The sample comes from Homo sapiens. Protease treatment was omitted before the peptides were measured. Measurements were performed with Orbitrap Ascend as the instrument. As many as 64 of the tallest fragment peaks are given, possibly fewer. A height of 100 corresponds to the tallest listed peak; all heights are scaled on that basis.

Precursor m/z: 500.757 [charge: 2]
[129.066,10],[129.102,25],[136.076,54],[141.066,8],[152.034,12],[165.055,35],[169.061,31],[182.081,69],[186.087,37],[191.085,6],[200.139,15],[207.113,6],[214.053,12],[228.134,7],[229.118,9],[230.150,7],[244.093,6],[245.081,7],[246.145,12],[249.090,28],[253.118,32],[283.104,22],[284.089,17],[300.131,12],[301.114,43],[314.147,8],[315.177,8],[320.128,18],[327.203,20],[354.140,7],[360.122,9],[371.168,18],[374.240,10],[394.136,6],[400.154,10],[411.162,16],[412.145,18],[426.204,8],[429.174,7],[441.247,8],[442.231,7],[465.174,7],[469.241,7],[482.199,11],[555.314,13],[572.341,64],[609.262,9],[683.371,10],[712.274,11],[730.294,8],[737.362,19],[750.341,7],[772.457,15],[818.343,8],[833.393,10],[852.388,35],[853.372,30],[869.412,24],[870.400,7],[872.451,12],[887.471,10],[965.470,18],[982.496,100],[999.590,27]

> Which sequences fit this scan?
#1 QGDQPTKNL (0.99)

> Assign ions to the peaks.
  246.145 y2
  374.240 y3
  572.341 y5
  872.451 y8
  186.087 b2
  301.114 b3
  429.174 b4
  869.412 b8
  228.134 y2-H2O
  229.118 y2-NH3
  555.314 y5-NH3
  683.371 y6-NH3
  169.061 b2-NH3
  283.104 b3-H2O
  284.089 b3-NH3
  411.162 b4-H2O
  412.145 b4-NH3
  609.262 b6-H2O
  737.362 b7-H2O
  852.388 b8-NH3
  426.204 b8-H2O++
  327.203 internal PTK
  441.247 internal PTKN
Further peaks fit a co-eluting peptide: GQNAQTM[Oxidation]AY (2+, m/z 500.21): y1 182.081, y2 253.118, b3 300.131, b4 371.168, y3 400.154, b8 818.343